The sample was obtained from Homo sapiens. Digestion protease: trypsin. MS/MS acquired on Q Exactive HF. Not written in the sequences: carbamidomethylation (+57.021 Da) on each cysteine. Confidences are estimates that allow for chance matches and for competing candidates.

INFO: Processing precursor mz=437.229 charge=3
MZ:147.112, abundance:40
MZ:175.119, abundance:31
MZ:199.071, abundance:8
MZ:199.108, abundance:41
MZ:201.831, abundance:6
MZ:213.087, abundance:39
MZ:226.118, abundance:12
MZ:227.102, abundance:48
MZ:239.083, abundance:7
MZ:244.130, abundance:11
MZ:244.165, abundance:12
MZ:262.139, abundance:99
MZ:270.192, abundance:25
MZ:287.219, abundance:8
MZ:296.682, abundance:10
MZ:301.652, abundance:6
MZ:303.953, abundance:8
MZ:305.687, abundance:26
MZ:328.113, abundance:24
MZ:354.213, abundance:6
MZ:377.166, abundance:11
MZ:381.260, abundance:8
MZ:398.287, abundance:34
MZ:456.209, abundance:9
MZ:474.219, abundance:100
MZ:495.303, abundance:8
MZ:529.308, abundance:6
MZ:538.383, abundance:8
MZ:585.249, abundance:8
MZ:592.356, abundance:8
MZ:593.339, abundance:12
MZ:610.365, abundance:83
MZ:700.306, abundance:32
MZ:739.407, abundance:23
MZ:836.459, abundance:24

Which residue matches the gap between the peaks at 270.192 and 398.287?
Measured gap 128.095 versus residue mass 128.095: a match to lysine (K).

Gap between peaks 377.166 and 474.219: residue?
Here the gap is 97.053, a match for proline (P) with its residue mass of 97.053.

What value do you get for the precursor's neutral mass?
1308.665 Da = 3 × (m/z − 1.00728).

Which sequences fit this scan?
RLKPDPEPDDK (prob. 0.99)

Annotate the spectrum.
y(1)+ = 147.112; y(2)+ = 262.139; y(3)+ = 377.166; y(4)+ = 474.219; y(6)+ = 700.306; b(2)+ = 270.192; b(3)+ = 398.287; b(5)+ = 610.365; b(5)++ = 305.687; b(6)++ = 354.213; b(7)+ = 836.459; y(2)-H2O+ = 244.130; y(4)-H2O+ = 456.209; y(5)-H2O+ = 585.249; b(3)-NH3+ = 381.260; b(5)-H2O+ = 592.356; b(5)-NH3+ = 593.339; b(5)-H2O++ = 296.682; int PE-CO = 199.108; int PD = 213.087; int PE = 227.102; int PDD = 328.113

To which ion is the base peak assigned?
m/z 474.219 corresponds to y(4)+, i.e. the last 4 residues (PDDK), charge 1+.

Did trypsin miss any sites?
Yes; the enzyme missed 1, after R1.

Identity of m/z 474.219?
Peak m/z 474.219 -> y(4)+: the last 4 residues (PDDK), charge 1+.

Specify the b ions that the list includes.
b2, b3, b5, b6 and b7.